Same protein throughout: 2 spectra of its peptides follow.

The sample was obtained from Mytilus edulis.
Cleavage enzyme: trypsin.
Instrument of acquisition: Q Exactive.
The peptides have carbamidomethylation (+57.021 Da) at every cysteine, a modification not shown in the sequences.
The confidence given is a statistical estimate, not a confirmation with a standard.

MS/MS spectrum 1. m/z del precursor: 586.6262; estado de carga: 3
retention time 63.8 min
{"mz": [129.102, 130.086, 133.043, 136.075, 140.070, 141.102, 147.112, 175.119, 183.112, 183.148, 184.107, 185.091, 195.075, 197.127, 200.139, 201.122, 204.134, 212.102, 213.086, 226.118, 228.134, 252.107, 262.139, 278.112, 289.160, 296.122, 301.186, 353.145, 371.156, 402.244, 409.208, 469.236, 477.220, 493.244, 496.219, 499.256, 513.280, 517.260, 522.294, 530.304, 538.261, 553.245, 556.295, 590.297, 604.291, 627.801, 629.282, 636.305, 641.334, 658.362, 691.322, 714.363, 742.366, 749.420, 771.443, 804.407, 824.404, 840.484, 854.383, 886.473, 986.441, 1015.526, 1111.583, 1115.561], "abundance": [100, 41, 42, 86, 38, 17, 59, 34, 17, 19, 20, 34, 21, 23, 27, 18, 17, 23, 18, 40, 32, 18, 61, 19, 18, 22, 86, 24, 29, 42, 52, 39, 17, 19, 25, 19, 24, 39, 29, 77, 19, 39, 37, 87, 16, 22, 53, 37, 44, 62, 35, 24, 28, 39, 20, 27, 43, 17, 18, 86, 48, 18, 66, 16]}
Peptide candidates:
1) QTTGVCPQHNILFDK, high
Marked peaks: 147.112 -> y1, 262.139 -> y2, 409.208 -> y3, 522.294 -> y4, 749.420 -> y6, 886.473 -> y7, 1111.583 -> y9, 556.295 -> y9++, 636.305 -> y10++, 714.363 -> y12++, 129.102 -> y1-H2O, 130.086 -> y1-NH3, 499.256 -> y8-NH3++, 627.801 -> y10-NH3++, 212.102 -> b2-H2O, 213.086 -> b2-NH3, 371.156 -> b4-NH3, 469.236 -> b5-H2O, 854.383 -> b8-H2O, 496.219 -> b9-H2O++, 553.245 -> b10-H2O++, 477.220 -> internal PQHN, 133.043 -> Imm-C(cam)

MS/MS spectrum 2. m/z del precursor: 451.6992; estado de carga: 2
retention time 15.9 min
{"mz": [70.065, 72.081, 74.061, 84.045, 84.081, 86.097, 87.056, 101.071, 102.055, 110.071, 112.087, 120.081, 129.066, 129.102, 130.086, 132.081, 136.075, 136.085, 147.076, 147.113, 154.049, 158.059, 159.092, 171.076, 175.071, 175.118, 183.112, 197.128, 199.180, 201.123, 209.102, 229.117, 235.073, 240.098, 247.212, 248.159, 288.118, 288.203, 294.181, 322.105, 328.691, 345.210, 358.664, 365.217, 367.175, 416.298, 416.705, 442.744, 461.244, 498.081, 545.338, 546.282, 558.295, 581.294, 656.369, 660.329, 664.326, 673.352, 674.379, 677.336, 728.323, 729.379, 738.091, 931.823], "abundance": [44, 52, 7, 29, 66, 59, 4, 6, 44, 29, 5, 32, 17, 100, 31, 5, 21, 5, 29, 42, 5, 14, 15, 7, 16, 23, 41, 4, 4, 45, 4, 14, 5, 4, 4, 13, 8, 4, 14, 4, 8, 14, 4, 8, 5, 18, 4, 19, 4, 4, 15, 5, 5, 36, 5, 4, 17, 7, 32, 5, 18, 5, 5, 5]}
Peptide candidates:
1) SSM(+15.99)SEAFK, high
Marked peaks: 147.113 -> y1, 294.181 -> y2, 365.217 -> y3, 581.294 -> y5, 728.323 -> y6, 175.071 -> b2, 322.105 -> b3, 129.102 -> y1-H2O, 130.086 -> y1-NH3, 664.326 -> y6-CH4SO, 147.076 -> a2, 288.118 -> internal SEA, 84.045 -> Imm-E-H2O, 84.081 -> Imm-K-NH3, 102.055 -> Imm-E, 120.081 -> Imm-F

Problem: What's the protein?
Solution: ABCA5 (MEDL_57467, A0A8S3UP62).